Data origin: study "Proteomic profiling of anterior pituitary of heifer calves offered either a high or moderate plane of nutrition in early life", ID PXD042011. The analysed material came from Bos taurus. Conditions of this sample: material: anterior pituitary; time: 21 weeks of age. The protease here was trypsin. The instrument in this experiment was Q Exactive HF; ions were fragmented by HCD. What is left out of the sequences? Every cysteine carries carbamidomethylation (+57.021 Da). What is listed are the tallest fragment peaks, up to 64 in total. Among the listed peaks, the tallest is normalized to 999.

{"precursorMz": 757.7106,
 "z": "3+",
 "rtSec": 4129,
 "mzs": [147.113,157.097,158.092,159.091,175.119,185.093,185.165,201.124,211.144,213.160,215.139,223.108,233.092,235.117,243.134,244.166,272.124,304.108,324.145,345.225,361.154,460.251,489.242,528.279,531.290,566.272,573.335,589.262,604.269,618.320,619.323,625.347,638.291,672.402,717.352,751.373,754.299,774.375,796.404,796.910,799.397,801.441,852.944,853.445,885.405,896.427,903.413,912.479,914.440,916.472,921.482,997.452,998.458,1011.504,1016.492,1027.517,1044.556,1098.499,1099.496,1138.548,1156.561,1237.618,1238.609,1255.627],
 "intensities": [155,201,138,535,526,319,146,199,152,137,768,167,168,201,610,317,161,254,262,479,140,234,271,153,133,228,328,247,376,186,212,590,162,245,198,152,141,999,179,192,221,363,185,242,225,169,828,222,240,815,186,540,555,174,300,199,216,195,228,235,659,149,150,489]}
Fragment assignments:
147.113 y1 +K
489.242 y4 +NNN
604.269 y5 +D
717.352 y6 +L
774.375 y7 +G
903.413 y8 +E
1016.492 y9 +I
243.134 b2 +EL
914.440 b8
1027.517 b9 +I
1156.561 b10 +E
1255.627 b11 +V
885.405 y8-H2O
896.427 b8-H2O
1138.548 b10-H2O
1237.618 b11-H2O
1238.609 b11-NH3
215.139 a2
Rank 1: ELYLSHNGIEVIEGLDNNNK
P(correct): 0.99
Close rivals: n/a
Modifications: none
Formula: C98H155N27O35
Error: -3.5 ppm
Cleavages seen: 11 of 19
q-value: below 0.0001
Observed mass: 2270.110 Da
Residues the ladder does not order: E1-L2, Y3-G8
Apparently also in the isolation window: SPSPGYPLICVTPCDPHFPK (3+, m/z 757.03): b2 185.093, y2 244.166, b3 272.124, b6 589.262, y5 625.347, b8 799.397, b9 912.479, y8 997.452, y9 1098.499